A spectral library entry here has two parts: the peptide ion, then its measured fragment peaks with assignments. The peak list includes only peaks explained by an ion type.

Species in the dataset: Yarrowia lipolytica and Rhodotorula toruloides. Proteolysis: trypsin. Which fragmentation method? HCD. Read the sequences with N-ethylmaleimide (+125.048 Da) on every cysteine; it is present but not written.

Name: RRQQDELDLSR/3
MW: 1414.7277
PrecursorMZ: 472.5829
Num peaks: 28
157.109 35 b2^2
158.092 62 y1-NH3
175.118 159 y1
244.093 26 internal QD
245.126 32 y2-NH3
262.150 35 y2
313.209 36 b2
334.165 101 b5-NH3^2
342.680 618 b5^2
357.225 35 y3-H2O
375.234 372 y3
398.688 75 b6-NH3^2
407.201 117 b6^2
424.240 41 b3-NH3
466.580 206 precursor-H2O^3
466.908 373 precursor-NH3^3
490.261 225 y4
521.257 999 b8^2
552.301 40 b4-NH3
577.801 104 b9^2
603.343 202 y5
612.312 46 b10-H2O^2
621.315 161 b10^2
630.321 100 y10^2
667.323 78 b5-NH3
732.387 316 y6
796.363 82 b6-NH3
847.414 67 y7
Probability: 0.99